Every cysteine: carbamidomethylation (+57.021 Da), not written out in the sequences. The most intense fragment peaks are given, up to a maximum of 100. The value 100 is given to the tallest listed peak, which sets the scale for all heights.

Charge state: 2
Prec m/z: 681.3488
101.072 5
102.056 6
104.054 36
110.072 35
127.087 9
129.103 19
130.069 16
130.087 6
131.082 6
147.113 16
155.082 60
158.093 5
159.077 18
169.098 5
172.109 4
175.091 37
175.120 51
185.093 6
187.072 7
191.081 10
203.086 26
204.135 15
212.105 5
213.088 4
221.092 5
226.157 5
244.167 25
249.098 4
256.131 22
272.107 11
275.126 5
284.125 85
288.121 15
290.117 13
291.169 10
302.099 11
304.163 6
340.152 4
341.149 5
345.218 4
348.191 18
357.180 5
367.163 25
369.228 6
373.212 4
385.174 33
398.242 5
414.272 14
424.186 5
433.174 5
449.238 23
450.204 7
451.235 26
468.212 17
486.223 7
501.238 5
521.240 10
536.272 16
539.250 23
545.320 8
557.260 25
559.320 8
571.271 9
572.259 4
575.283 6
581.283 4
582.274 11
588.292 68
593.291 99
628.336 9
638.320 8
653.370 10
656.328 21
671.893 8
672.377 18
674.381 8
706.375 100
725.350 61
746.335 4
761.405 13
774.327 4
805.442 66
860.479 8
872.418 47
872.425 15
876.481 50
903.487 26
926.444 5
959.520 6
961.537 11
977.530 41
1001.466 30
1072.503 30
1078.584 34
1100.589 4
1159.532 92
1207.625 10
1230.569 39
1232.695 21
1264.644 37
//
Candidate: PGETTAVIGSTGSGK
Confidence: 99%
Formula: C56H96N16O23 | Bond coverage: 14 of 14 | Protein match: ABC transporter ATP-binding protein (SRIMR7_16585, A0ABY3Z148) | Organism: Streptomyces rimosus | Observed mass: 1360.683 Da | Residues whose order the peaks leave open: none
Annotated peaks: 706.375 y8, 593.291 y7, 284.125 b3, 805.442 y9, 155.082 b2, 876.481 y10, 977.530 y11, 1264.644 y14, 1078.584 y12, 385.174 b4, 557.260 b6, 367.163 b4-H2O, 539.250 b6-H2O, 449.238 y5, 256.131 a3, 656.328 b7, 129.103 y1-H2O, 348.191 y4, 159.077 int TG, 468.212 b5-H2O, 536.272 y6, 147.113 y1, 288.121 int GET, 204.135 y2, 291.169 y3, 1207.625 y13, 628.336 a7, 127.087 a2, 638.320 b7-H2O, 486.223 b5, 187.072 int GE, 102.056 immonium E, 131.082 int TG-CO, 575.283 y7-H2O, 959.520 y11-H2O, 130.087 y1-NH3, 357.180 a4, 373.212 int TTAV

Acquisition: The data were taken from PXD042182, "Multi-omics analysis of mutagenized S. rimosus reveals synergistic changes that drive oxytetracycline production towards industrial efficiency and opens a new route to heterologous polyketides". The specimen is from Streptomyces rimosus subsp. rimosus. The sample: material: cells. Proteins were cut into peptides with trypsin. Spectra from Q Exactive HF. Peaks come from MaxQuant's processed lists, in which most multiply charged fragments are given as 1+.